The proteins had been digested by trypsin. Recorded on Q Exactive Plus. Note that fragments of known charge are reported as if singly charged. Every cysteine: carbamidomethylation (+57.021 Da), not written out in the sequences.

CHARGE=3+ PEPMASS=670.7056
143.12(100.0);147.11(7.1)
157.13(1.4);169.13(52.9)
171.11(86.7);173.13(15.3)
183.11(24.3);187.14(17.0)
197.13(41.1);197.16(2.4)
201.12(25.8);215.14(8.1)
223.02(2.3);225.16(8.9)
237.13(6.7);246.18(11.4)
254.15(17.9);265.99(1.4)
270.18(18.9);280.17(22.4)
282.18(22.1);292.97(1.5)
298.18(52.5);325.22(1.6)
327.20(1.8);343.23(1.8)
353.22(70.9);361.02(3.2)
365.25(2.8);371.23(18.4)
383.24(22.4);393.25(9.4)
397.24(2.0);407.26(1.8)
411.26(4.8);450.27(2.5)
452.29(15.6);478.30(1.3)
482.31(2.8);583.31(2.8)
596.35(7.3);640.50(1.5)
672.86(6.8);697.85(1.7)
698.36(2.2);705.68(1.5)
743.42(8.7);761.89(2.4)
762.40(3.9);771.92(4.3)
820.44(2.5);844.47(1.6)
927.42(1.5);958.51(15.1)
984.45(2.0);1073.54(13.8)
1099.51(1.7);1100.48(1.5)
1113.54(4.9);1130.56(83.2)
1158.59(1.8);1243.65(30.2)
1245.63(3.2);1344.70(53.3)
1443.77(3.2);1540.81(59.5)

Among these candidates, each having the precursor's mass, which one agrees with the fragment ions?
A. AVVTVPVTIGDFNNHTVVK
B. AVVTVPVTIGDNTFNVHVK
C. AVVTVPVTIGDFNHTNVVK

AVVTVPVTIGDNTFNVHVK, labeled B. Ion types: b and y; matched: 15 for A, 19 for B and 15 for C.

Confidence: 0.99
Ion assignments: 143.12 [a2], 147.11 [y1], 169.13 [internal VP-CO], 171.11 [b2], 173.13 [internal VT-CO], 183.11 [internal VT-H2O], 187.14 [internal TI-CO], 197.13 [internal VP], 201.12 [internal VT], 215.14 [internal TI], 237.13 [internal VH], 246.18 [y2], 270.18 [b3], 280.17 [internal TVP-H2O], 298.18 [internal TVP], 343.23 [a4], 353.22 [b4-H2O], 371.23 [b4], 383.24 [y3], 397.24 [internal VTVP], 411.26 [internal PVTI], 452.29 [b5-H2O], 482.31 [y4], 583.31 [internal PVTIGD], 596.35 [y5], 672.86 [y12++], 743.42 [y6], 761.89 [y14-H2O++], 762.40 [y14-NH3++], 820.44 [y15++], 844.47 [y7], 958.51 [y8], 1073.54 [y9], 1113.54 [y10-NH3], 1130.56 [y10], 1243.65 [y11], 1344.70 [y12], 1443.77 [y13], 1540.81 [y14]